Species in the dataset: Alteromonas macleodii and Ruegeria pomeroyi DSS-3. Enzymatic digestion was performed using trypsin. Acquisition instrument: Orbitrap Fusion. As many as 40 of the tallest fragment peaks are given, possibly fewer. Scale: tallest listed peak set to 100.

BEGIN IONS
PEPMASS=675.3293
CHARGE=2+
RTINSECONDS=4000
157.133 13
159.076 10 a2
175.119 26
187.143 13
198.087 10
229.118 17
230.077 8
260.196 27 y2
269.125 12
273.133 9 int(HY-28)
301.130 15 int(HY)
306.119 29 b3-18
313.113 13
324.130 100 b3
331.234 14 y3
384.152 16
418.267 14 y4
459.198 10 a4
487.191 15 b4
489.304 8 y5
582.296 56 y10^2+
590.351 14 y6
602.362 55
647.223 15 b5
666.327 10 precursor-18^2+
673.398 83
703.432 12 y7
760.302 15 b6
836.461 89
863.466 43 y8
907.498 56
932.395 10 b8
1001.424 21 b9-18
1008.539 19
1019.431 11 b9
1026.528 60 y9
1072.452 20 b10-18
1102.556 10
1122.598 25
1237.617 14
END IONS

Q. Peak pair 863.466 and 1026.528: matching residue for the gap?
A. The residue matching the gap of 163.062 is tyrosine (Y), residue mass 163.063.

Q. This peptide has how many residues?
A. The peptide has 12 residues.

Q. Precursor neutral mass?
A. 1348.644 Da, i.e. (m/z − 1.00728) × 2.

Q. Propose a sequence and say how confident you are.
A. {"DAHYC(cam)LTASALK": "99%"}
Probable co-eluting peptide: LDGGTAYAGGVITR/2 at m/z 675.85, with y1 175.119, b2 229.118, y6 602.362, y7 673.398, y8 836.461, y9 907.498, y13 1237.617